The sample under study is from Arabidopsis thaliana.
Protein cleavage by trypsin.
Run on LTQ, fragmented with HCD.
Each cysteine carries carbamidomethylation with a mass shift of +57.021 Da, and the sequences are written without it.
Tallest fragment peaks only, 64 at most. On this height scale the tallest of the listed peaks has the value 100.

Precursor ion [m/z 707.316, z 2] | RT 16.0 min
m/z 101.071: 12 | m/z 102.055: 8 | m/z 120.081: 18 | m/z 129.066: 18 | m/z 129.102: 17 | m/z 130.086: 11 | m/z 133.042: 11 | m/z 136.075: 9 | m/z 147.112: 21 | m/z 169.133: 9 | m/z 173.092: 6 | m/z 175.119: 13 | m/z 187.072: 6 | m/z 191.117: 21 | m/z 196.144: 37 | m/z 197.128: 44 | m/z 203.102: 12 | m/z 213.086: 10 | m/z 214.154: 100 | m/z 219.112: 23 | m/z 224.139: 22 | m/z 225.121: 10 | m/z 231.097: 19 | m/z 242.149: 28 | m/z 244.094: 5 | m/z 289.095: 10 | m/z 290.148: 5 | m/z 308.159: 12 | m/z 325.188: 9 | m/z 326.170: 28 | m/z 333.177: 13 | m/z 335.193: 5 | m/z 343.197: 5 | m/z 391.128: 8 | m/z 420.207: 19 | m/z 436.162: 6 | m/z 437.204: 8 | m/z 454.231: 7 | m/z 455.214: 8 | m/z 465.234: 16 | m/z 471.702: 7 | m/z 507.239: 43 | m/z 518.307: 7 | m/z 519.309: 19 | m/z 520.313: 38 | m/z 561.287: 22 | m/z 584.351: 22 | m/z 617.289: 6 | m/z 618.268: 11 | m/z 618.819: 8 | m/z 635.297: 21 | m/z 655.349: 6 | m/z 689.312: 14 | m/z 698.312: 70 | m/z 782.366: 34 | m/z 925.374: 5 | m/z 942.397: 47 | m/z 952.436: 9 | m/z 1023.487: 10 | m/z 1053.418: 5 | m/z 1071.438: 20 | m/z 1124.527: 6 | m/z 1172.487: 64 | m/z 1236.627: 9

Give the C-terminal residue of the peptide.
That is lysine (K).

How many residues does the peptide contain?
It has 12 residues.

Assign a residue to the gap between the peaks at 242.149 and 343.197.
Spacing 101.048 -> threonine (T), residue mass 101.048.

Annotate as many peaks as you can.
y1 +K 147.11
y3 +GE 333.18
y4 +S 420.21
y5 +S 507.24
y6 +Q 635.30
y7 +F 782.37
y8 +C 942.40
y8^2 471.70
y9 +E 1071.44
y10 +T 1172.49
b2 +QI 242.15
b3 +T 343.20
y1-H2O 129.10
y1-NH3 130.09
y6-H2O 617.29
y6-NH3 618.27
y8-NH3 925.37
y9-H2O 1053.42
b2-H2O 224.14
b2-NH3 225.12
b3-H2O 325.19
b3-NH3 326.17
b4-H2O 454.23
b4-NH3 455.21
a1 101.07
a2 214.15
parent-H2O^2 698.31
GE internal 187.07
TE-CO internal 203.10
TE-H2O internal 213.09
TE internal 231.10
TEC internal 391.13
CFQ internal 436.16
imm E 102.06
imm F 120.08
imm C(cam) 133.04

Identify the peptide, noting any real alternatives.
QITECFQSSGEK (prob. 0.99)
Probably mixed in: AFATANNYPESTK, 2+, precursor 707.34. Ions: b2 219.11, b3 290.15, y3 335.19, y5 561.29, y8 952.44